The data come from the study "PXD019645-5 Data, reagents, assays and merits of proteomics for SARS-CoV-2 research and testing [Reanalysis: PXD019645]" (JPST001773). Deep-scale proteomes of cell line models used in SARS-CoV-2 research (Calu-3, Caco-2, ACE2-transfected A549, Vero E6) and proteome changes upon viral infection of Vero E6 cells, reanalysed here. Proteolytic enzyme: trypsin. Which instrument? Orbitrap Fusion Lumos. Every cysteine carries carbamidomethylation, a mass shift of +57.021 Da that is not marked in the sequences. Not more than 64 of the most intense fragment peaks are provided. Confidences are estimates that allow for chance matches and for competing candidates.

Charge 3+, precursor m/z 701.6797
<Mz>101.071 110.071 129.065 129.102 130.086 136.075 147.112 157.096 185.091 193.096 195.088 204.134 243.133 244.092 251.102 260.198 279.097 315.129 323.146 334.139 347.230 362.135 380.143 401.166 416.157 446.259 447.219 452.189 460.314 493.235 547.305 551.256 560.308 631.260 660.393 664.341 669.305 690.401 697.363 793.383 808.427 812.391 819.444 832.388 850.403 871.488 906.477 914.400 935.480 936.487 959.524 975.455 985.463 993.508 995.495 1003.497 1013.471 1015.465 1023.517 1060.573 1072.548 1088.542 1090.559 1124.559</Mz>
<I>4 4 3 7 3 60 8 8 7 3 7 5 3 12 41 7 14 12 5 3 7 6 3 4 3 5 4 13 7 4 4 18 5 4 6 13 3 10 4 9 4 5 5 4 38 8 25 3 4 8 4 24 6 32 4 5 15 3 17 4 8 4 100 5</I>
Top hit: GHQEVLEGYPSSETELSLK (0.99)
Mass error: +0.2 ppm
Intensity explained: 64%
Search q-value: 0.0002
Observed mass: 2102.017 Da
Residues whose order the peaks leave open: G1-H2, T14-E15
Labelled peaks:
mz,ion
101.07,imm(Q)
110.07,imm(H)
129.10,y1-H2O
130.09,y1-NH3
136.08,imm(Y)
147.11,y1
157.10,int(PS-CO)
185.09,int(PS)
195.09,b2
243.13,int(LE)
260.20,y2
323.15,b3
347.23,y3
401.17,int(PSSE)
452.19,b4
460.31,y4
551.26,b5
631.26,int(PSSETE)
664.34,b6
690.40,y6
793.38,b7
819.44,y7
832.39,b8-H2O
850.40,b8
906.48,y8
993.51,y9
1013.47,b9
1072.55,y10-H2O
1090.56,y10
Likely co-fragmented peptide: DYTSGAM(+15.99)LTGELK (2+, m/z 701.33): b2 279.10, b3 380.14, y4 446.26, y5 547.31, y6 660.39, y9 935.48